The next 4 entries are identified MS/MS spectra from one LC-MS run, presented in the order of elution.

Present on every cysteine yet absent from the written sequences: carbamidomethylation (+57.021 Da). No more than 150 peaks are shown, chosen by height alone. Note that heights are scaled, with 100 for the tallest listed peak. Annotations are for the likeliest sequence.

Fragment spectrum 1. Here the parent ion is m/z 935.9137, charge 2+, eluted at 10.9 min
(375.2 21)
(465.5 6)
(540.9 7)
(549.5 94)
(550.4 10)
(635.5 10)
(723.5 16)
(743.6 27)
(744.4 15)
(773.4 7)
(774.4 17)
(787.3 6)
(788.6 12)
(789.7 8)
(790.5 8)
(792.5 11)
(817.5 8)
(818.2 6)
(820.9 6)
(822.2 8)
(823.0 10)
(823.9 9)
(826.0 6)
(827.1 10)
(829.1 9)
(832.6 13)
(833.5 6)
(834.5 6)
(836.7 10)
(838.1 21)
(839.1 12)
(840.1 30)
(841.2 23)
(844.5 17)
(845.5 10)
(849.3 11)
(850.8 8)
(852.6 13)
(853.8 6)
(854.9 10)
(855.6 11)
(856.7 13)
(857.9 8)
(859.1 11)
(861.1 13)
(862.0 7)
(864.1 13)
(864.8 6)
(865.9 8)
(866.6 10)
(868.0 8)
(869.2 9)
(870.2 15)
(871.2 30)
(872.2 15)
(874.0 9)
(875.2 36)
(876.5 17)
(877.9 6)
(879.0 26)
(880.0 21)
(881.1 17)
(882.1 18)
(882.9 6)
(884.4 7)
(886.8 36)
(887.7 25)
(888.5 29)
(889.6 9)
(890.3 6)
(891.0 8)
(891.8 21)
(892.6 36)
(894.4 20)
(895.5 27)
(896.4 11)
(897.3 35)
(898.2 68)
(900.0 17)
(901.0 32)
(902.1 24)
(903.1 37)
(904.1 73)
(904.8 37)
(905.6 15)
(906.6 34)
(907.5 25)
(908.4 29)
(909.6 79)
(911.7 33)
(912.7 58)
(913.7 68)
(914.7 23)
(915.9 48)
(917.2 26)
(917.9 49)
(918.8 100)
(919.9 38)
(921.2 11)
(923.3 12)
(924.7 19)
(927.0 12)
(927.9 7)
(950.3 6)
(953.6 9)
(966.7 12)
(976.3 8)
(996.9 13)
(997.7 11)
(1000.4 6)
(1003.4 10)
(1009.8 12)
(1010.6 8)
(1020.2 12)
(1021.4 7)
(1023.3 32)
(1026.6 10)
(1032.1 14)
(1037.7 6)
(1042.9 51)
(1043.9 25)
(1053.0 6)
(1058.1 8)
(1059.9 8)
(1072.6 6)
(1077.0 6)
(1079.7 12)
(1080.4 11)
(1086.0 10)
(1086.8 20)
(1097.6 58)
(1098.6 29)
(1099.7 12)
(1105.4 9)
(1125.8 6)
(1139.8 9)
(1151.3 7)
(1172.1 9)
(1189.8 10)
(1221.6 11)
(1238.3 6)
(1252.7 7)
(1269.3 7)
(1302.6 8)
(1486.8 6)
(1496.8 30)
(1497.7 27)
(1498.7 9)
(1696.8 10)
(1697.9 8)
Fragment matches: y3 = 375.2, y9 = 1026.6, y10 = 1097.6, y10^2 = 549.5, y12^2 = 635.5, b8 = 774.4, b15 = 1496.8, b17 = 1696.8, prec-H2O^2 = 927.0, y10 13C = 1098.6, b15 13C = 1497.7, b17 13C = 1697.9
Plausible peptides: {"GQAESEGDAPGPREDAER": "fairly high, 90%"}

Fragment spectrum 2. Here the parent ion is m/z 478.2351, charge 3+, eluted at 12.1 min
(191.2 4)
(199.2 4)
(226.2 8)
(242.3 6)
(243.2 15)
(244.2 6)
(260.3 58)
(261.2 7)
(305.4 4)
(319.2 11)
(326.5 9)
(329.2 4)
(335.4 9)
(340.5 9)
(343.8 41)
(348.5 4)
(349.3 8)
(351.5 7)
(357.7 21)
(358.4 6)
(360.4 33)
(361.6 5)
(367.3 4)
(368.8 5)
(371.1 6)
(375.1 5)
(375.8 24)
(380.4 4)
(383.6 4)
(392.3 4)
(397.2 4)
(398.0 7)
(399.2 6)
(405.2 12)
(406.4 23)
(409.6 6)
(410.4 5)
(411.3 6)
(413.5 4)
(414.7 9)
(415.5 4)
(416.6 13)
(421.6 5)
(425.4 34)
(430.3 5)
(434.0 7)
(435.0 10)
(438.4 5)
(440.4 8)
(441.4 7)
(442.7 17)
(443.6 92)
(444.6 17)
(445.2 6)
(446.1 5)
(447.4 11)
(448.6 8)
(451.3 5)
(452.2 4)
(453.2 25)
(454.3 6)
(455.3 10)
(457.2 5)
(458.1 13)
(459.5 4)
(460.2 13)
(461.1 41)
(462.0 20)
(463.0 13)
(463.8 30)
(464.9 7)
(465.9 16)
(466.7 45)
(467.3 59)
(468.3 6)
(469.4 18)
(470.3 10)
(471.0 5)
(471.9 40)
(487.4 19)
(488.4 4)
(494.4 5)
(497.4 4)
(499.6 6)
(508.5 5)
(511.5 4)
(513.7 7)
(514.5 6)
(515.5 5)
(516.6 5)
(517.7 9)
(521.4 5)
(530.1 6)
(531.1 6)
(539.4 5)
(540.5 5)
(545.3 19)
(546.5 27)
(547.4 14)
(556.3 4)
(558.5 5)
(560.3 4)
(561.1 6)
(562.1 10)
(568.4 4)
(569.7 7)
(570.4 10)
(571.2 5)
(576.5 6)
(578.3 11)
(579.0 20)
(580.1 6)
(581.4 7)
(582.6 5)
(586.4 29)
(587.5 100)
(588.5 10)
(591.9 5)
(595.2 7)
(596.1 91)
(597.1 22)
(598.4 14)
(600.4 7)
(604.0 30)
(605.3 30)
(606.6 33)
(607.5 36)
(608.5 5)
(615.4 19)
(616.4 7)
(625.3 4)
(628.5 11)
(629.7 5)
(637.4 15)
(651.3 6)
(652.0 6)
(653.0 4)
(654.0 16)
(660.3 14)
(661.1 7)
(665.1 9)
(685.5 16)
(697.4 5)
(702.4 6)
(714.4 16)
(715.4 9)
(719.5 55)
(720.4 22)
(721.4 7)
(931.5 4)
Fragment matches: y2 = 260.3, y5 = 605.3, y6 = 719.5, y6^2 = 360.4, y10^2 = 596.1, y11^2 = 660.3, b2 = 243.2, b5 = 615.4, b6 = 714.4, b6^2 = 357.7, b7^2 = 414.7, b10^2 = 587.5, b5 13C = 616.4, b6 13C = 715.4, y6 13C = 720.4
Plausible peptides: {"NQKDEVNETDLK": "high, 98%"}

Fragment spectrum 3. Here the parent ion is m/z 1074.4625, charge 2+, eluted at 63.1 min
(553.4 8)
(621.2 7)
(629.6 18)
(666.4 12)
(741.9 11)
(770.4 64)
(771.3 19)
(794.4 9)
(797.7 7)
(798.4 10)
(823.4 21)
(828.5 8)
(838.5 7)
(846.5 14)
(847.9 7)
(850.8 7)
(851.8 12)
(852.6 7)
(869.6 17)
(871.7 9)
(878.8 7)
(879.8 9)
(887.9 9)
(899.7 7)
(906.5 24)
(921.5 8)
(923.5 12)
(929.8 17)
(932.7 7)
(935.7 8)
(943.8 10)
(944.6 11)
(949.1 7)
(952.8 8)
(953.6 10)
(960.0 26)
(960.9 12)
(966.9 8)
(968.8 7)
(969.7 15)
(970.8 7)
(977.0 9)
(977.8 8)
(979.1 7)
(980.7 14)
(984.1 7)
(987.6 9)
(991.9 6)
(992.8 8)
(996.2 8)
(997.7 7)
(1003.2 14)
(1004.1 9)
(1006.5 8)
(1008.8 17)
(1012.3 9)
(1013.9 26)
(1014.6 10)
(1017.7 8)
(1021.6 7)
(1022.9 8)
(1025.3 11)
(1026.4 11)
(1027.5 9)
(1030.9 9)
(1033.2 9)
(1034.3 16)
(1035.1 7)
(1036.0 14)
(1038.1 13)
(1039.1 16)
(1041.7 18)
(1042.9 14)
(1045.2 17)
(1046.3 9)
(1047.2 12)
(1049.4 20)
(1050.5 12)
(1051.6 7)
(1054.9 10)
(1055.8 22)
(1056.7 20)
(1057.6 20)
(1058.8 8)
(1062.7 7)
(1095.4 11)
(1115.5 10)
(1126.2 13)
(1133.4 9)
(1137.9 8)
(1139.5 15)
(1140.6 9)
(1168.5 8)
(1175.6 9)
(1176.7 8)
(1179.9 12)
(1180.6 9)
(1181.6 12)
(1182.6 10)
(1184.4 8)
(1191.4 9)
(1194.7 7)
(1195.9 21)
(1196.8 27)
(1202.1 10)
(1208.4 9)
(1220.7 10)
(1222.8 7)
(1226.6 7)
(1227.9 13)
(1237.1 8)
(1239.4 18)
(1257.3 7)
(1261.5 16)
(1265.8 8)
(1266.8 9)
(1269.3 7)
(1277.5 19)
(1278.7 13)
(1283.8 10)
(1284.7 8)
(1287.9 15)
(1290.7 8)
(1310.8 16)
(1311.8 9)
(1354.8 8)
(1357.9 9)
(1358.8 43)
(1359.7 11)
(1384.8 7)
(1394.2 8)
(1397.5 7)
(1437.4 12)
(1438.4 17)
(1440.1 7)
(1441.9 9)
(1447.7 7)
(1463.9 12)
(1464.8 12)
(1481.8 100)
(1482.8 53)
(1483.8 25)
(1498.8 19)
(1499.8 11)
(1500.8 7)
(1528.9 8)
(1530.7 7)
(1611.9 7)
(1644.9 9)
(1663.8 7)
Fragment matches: y7 = 794.4, y8 = 923.5, y11 = 1239.4, y14 = 1498.8, y15 = 1611.9, b8 = 838.5, y14 13C = 1499.8
Plausible peptides: {"NGSYDIGMACGVESMSLSNR": "fairly high, 90%"}

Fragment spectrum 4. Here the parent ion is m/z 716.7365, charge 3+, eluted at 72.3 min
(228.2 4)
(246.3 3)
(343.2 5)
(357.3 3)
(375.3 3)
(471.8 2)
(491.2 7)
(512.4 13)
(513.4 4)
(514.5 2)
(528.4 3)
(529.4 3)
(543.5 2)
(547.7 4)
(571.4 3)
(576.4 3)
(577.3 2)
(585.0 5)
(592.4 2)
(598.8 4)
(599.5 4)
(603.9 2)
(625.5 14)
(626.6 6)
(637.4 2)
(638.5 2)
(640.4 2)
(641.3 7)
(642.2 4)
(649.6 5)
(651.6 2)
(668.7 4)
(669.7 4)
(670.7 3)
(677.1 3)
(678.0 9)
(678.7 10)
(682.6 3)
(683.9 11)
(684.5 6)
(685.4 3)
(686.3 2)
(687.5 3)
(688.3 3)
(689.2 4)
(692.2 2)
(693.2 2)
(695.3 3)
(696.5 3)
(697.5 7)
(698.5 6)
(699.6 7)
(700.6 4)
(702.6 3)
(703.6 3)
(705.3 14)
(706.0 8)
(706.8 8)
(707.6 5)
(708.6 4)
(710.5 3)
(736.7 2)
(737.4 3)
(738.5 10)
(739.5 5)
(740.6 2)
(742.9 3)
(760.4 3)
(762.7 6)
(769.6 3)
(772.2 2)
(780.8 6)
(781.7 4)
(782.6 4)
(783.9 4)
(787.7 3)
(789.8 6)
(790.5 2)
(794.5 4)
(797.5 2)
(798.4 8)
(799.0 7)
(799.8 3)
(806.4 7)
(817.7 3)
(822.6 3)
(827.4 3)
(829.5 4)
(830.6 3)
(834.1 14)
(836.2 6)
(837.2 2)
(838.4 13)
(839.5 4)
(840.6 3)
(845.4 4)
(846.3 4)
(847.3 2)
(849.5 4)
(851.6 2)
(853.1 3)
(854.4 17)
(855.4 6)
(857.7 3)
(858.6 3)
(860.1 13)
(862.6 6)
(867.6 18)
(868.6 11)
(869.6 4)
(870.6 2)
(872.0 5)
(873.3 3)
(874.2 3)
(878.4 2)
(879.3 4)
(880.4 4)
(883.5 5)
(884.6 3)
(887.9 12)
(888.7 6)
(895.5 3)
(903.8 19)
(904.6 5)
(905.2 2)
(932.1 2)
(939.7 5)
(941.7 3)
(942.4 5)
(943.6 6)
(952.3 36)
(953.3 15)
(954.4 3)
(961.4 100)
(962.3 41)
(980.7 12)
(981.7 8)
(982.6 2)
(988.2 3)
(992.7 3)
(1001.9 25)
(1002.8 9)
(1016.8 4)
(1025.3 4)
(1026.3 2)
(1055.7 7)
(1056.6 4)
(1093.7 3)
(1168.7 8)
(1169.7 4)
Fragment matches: y2 = 246.3, y3 = 375.3, y4 = 512.4, y5 = 625.5, y6 = 738.5, y7 = 867.6, y8 = 980.7, y14^2 = 854.4, y15^2 = 903.8, y16^2 = 961.4, y17^3 = 683.9, b2 = 228.2, b3 = 343.2, b5 = 571.4, b9 = 1055.7, b10 = 1168.7, b15^2 = 887.9, b16^2 = 952.3, b17^2 = 1001.9, y4 13C = 513.4, y5 13C = 626.6, y6 13C = 739.5, y7 13C = 868.6, y8 13C = 981.7, b9 13C = 1056.6, b10 13C = 1169.7
Plausible peptides: {"VQDVENKELLLEILHEVK": "high, 99%"}

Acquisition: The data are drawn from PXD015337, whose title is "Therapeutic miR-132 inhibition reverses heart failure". The biological material was derived from Rattus norvegicus. Digest: trypsin. What were the spectra measured on? Orbitrap Fusion Lumos. Expect fragment mass errors of up to 0.5 m/z.